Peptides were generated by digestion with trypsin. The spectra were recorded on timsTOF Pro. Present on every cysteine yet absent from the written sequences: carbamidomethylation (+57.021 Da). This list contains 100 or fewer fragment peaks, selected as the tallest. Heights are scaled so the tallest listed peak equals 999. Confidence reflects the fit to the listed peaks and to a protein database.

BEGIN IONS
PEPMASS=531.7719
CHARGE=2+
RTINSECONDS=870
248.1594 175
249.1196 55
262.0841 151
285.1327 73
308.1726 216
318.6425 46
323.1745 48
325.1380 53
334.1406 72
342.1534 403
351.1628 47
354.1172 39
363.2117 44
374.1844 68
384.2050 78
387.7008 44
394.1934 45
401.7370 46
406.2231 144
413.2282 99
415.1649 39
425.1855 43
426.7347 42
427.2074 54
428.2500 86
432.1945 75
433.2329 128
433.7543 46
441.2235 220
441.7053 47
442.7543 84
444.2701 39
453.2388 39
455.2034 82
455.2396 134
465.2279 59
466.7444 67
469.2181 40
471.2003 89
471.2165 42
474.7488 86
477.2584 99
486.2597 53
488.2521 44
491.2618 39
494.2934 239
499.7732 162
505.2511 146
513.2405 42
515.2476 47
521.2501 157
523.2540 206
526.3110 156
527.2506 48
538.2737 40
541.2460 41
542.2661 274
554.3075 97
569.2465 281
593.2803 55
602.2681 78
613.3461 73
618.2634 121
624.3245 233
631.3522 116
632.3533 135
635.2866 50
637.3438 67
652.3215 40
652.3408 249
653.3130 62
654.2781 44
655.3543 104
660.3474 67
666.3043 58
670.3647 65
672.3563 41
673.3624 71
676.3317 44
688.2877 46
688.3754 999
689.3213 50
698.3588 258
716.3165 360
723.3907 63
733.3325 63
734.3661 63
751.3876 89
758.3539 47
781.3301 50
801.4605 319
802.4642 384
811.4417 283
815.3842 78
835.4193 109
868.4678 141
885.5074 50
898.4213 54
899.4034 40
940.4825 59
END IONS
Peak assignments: 248.1594 -> y2+; 262.0841 -> b2+; 285.1327 -> b5++; 308.1726 -> int. IGH; 342.1534 -> int. GHF; 415.1649 -> b4-NH3+; 432.1945 -> b4+; 441.2235 -> int. GHFV; 442.7543 -> y8-CH4SO++; 455.2034 -> int. M[+15.9949]IGH; 455.2396 -> int. IGHF; 474.7488 -> y8++; 494.2934 -> y4+; 499.7732 -> prec-CH4SO++; 505.2511 -> b5-CH4SO+; 523.2540 -> prec-NH3++; 569.2465 -> b5+; 613.3461 -> y5-H2O+; 631.3522 -> y5+; 652.3215 -> b6-CH4SO+; 670.3647 -> y6-H2O+; 688.3754 -> y6+; 716.3165 -> b6+; 751.3876 -> b7-CH4SO+; 801.4605 -> y7+; 815.3842 -> b7+; 898.4213 -> b8-H2O+; 899.4034 -> b8-NH3+
Suggested sequence: NM[+15.9949]IGHFVTK (0.99)
Molecular formula: C47H75N13O13S
Theoretical neutral mass: 1061.5328 Da
Bond coverage: 7 of 8
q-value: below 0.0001
Measured neutral mass: 1061.529 Da
Residues the ladder does not order: T8-K9